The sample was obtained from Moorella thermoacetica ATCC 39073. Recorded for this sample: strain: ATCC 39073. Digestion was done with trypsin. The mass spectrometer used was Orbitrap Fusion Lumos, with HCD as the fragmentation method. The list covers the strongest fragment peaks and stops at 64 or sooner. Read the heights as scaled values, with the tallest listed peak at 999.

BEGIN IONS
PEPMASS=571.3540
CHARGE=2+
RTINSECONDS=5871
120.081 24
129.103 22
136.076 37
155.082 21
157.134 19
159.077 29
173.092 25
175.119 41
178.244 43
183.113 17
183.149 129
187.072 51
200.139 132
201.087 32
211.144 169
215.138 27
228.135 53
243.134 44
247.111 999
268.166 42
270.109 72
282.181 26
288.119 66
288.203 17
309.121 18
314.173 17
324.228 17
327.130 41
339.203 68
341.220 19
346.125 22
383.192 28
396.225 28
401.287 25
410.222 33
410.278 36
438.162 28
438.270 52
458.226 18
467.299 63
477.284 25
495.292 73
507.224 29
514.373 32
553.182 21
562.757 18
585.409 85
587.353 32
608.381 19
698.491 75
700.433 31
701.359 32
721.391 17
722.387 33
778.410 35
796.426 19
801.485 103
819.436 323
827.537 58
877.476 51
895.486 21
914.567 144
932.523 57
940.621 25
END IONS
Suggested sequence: EALELAIILR with an M+1 precursor
P(correct): 0.90
Modifications: none; Explained intensity: 11%; Backbone bonds with an ion: 8 of 9
Fragment matches:
- y1, 175.119
- y2, 288.203
- y3, 401.287
- y4, 514.373
- y5, 585.409
- y6, 698.491
- y7, 827.537
- y8, 940.621
- b2, 201.087
- b3, 314.173
- a2, 173.092